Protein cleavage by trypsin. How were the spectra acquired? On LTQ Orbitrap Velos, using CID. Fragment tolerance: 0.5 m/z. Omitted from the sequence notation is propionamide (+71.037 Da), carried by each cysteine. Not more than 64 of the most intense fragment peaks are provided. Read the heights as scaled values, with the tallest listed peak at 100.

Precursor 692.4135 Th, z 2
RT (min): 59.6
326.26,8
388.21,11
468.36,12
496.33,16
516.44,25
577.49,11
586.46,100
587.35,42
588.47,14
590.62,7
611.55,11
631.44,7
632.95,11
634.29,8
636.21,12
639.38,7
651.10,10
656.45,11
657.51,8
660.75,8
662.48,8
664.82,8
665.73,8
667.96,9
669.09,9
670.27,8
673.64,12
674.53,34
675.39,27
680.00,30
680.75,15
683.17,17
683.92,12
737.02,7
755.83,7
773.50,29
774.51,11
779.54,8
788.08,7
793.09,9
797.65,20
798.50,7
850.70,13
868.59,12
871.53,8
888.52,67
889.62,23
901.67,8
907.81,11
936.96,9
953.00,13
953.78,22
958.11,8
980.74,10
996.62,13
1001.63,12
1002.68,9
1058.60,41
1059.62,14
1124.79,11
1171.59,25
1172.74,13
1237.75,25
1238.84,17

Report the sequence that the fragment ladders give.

The precursor sits at m/z 692.4135 with charge 2+, so the neutral mass is 1382.812 Da.

y ions read from the C-terminal end; the starting point is water plus a proton (19.018):
y? 388.21: +369.19 = a gap (residues unknown)
y? 516.44: +128.23 = K/Q
y? 773.50: +257.06 = a gap consistent with A + W, or E + K/Q, or R + T
y? 888.52: +115.02 = D
y? 1001.63: +113.11 = L/I
y? 1058.60: +56.97 = G
y? 1171.59: +112.99 = L/I
Subtracting the last y ion from MH+: 212.23 = a gap consistent with D + P, or L/I + V

b fragments, read from the N-terminus, starting with one proton (1.007):
b? 326.26: +325.25 = a gap (residues unknown)
b? 496.33: +170.07 = a gap consistent with A + V, or G + L/I
b? 611.55: +115.22 = D
b? 797.65: +186.10 = a gap consistent with W, or A + D, or E + G, or S + V
b? 868.59: +70.94 = A
b? 996.62: +128.03 = K/Q
b? 1124.79: +128.17 = K/Q
b? 1237.75: +112.96 = L/I
The whole peptide (MH+ - H2O) lies 128.06 above the last b ion, matching K/Q

Reading, N- to C-terminus: [212.23]LGLD[186.10]A(K/Q)(K/Q)L(K/Q) (unresolved stretches are given as masses). Read L as L or I.

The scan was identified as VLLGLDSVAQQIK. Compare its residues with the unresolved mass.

212.23: VL, 212.152 by calculation
186.10: SV, 186.100 by calculation
Peptide mass: 1382.813 Da (calculated).

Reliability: 99%
Matched peaks:
b3: 326.26
y3: 388.21
a5: 468.36
b5: 496.33
y4: 516.44
y11(2+): 586.46
b6: 611.55
y7: 773.50
y7 M+1: 774.51
b8-H2O: 779.54
b8: 797.65
b8 M+1: 798.50
b9: 868.59
y8-NH3: 871.53
y8: 888.52
y8 M+1: 889.62
b10: 996.62
y9: 1001.63
y9 M+1: 1002.68
y10: 1058.60
y10 M+1: 1059.62
b11: 1124.79
y11: 1171.59
y11 M+1: 1172.74
b12: 1237.75
b12 M+1: 1238.84